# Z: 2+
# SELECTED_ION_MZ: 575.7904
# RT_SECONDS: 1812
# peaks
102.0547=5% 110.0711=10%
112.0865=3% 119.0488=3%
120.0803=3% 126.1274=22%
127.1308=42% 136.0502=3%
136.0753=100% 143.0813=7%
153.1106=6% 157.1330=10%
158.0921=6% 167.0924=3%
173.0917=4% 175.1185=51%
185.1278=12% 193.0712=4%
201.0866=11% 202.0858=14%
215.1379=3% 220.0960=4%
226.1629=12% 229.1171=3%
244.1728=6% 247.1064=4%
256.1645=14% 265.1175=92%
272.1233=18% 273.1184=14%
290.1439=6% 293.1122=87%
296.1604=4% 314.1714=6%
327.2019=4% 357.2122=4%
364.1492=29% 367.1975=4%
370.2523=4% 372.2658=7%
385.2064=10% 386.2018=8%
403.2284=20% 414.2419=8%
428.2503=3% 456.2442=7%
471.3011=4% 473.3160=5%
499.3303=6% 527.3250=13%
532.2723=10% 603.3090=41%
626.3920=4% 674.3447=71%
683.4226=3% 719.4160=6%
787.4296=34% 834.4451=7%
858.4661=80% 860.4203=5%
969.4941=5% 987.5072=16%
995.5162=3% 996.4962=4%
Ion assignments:
175.1185  y1
290.1439  y2
403.2284  y3
532.2723  y4
603.3090  y5
674.3447  y6
787.4296  y7
858.4661  y8
987.5072  y9
293.1122  b2
364.1492  b3
158.0921  y1-NH3
273.1184  y2-NH3
386.2018  y3-NH3
969.4941  y9-H2O
265.1175  a2
143.0813  internal AA
157.1330  internal AL-CO
173.0917  internal EA-CO
185.1278  internal AL
201.0866  internal EA
229.1171  internal ID
256.1645  internal ALA
272.1233  internal AAE
296.1604  internal EAL-H2O
314.1714  internal EAL
327.2019  internal ALAA
385.2064  internal EALA
102.0547  E immonium
112.0865  R-NH3 immonium
136.0753  Y immonium
Peptide call: YEALAAEIDR (prob. 99%)
Molecular formula: C50H79N13O18; Theoretical neutral mass: 1149.5666 Da; Intensity explained: 77%; Backbone bonds with an ion: 9 of 9; From protein: Phospho-2-dehydro-3-deoxyheptonate aldolase (KCV87_13470, A0AA45R6E7); Position in protein: 215-224; Organism: Actinosynnema pretiosum; Stretches of unproven order: none

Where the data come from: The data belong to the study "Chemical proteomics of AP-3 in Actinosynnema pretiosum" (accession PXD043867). The sample was obtained from Actinosynnema pretiosum. Proteins were subjected to digestion with trypsin. Instrument and fragmentation method: Orbitrap Fusion Lumos, HCD.